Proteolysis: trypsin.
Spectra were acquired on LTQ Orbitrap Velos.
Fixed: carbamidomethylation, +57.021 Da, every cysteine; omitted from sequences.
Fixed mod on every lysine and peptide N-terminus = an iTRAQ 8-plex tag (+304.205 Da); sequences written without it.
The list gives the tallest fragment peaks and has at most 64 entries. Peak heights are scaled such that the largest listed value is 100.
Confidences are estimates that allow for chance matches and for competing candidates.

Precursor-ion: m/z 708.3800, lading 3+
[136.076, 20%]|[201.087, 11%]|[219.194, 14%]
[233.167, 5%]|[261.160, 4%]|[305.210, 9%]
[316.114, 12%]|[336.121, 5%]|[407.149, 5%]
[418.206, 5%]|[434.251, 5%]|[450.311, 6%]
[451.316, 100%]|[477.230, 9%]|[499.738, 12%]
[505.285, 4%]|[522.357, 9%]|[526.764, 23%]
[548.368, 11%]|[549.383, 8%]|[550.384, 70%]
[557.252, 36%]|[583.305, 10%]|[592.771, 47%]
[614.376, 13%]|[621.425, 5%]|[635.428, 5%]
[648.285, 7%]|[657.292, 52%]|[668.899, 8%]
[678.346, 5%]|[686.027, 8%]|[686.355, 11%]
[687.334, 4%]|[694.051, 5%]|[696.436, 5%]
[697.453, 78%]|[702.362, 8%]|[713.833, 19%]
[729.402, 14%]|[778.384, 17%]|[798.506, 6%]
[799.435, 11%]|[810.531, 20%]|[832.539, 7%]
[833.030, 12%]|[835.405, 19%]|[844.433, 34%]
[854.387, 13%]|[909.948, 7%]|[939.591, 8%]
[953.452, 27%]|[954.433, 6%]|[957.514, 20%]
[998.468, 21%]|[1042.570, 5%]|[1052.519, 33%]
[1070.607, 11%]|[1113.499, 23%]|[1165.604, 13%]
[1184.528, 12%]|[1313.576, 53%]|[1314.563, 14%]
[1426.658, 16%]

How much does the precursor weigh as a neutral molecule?
2122.118 Da = 3 × (m/z − 1.00728).

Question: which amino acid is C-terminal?
That is lysine (K).

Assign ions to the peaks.
- y1, 451.316
- y2, 550.384
- y3, 697.453
- y4, 810.531
- b1, 434.251
- b2, 505.285
- b5, 778.384
- b6, 835.405
- b7, 998.468
- b8, 1113.499
- b9, 1184.528
- b10, 1313.576
- b11, 1426.658
- p-H2O³⁺, 702.362
- internal AE, 201.087
- internal LF, 261.160
- internal DAE, 316.114
- immonium Y, 136.076
- whole tag, 305.210

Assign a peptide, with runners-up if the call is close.
EASDAGYDAELFVK
ID confidence: secure, 99%

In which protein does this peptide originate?
ATP-citrate synthase (PTTT1_LOCUS11645, A0A8J9S2J9), residues 934 to 947.

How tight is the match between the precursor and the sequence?
The error is +6.5 ppm relative to the theoretical m/z of 708.3754.